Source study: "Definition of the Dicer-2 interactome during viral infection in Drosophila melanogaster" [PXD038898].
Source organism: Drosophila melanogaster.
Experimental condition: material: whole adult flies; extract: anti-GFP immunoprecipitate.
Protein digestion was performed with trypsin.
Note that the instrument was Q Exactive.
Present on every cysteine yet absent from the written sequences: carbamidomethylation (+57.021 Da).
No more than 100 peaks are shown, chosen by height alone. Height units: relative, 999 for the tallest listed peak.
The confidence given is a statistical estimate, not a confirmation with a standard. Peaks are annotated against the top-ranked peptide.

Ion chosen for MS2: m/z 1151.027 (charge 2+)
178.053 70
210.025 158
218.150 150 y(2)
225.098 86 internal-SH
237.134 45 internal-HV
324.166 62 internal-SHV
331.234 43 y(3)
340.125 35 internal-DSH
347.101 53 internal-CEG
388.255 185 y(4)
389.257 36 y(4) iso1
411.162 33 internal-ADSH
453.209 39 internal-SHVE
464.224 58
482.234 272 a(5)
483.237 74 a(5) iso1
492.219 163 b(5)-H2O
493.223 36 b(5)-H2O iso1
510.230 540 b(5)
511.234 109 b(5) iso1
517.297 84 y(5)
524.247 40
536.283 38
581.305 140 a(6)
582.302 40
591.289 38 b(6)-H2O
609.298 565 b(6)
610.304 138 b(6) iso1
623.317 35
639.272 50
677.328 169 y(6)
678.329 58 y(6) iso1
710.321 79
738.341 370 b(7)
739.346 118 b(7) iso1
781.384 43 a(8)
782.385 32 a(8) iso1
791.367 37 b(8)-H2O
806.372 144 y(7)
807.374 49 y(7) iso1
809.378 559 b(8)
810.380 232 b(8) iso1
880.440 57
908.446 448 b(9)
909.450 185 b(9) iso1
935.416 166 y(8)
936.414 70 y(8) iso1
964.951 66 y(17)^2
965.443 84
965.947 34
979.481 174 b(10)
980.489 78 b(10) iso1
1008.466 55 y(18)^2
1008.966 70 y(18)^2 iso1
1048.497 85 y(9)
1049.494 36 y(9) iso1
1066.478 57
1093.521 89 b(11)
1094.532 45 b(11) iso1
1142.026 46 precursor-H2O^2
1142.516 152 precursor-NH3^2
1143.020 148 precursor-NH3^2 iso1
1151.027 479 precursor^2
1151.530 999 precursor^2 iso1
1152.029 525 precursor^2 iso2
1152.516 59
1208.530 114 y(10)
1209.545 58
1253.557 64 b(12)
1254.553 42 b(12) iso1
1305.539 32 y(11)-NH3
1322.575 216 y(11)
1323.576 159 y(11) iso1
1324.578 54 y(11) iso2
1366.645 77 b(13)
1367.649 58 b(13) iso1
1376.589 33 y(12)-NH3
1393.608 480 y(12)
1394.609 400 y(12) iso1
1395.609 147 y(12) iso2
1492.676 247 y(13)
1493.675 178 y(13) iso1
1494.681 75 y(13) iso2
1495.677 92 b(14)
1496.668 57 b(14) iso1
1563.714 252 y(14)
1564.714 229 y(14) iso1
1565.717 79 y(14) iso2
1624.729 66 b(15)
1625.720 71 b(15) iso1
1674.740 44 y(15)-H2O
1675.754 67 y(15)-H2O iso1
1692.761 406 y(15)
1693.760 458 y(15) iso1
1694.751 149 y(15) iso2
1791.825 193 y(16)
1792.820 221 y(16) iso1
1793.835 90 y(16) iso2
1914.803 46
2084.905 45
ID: VADSHVEAVANCIEECEGLAK - 0.99
Modifications: only the fixed ones | Chemical formula: C94H153N27O36S2 | Share of listed intensity explained: 93% | Cleavages seen: 17 of 20 | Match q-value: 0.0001